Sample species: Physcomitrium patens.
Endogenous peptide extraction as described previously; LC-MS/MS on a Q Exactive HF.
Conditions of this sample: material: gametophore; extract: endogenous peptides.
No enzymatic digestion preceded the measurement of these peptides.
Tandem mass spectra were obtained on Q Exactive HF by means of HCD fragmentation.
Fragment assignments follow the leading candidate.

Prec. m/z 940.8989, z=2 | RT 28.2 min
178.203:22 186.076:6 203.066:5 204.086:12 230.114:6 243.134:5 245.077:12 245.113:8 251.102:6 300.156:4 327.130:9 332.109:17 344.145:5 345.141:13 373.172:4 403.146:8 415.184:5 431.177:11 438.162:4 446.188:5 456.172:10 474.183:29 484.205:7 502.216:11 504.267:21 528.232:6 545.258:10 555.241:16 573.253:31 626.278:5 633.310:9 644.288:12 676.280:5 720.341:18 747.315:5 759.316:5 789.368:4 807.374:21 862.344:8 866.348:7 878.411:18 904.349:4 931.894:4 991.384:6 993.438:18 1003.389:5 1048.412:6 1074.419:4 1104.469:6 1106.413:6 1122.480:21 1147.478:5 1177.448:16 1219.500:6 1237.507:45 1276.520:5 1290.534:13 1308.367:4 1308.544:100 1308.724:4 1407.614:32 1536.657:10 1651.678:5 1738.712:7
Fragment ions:
504.267 → y4
633.310 → y5 +E
720.341 → y6 +S
807.374 → y7 +S
878.411 → y8 +A
993.438 → y9 +D
1122.480 → y10 +E
1237.507 → y11 +D
1308.544 → y12 +A
1407.614 → y13 +V
1536.657 → y14 +E
1651.678 → y15 +D
1738.712 → y16 +S
230.114 → b3 +AAS
345.141 → b4 +D
474.183 → b5 +E
573.253 → b6 +V
644.288 → b7 +A
759.316 → b8 +D
1003.389 → b10 +ED
1074.419 → b11 +A
243.134 → y2-H2O
789.368 → y7-H2O
1104.469 → y10-H2O
1219.500 → y11-H2O
1290.534 → y12-H2O
327.130 → b4-H2O
456.172 → b5-H2O
555.241 → b6-H2O
626.278 → b7-H2O
866.348 → b17-H2O²⁺
446.188 → a5
545.258 → a6
931.894 → precursor-H2O²⁺
203.066 → internal SD
245.077 → internal DE
300.156 → internal EVA
332.109 → internal SDE
344.145 → internal DEV
373.172 → internal EKD
403.146 → internal ASDE
415.184 → internal DEVA
431.177 → internal SDEV
502.216 → internal EKDE
Possible identities:
1) AASDEVADEDASSEKDEL (confidence 0.99)
Modifications: none | Elemental formula: C74H117N19O38 | Calculated mass: 1879.7807 Da | Precursor mass error: +1.4 ppm | Explained intensity: 81% | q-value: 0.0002 | Precursor neutral mass: 1879.783 Da | Residues whose order the peaks leave open: K15-L18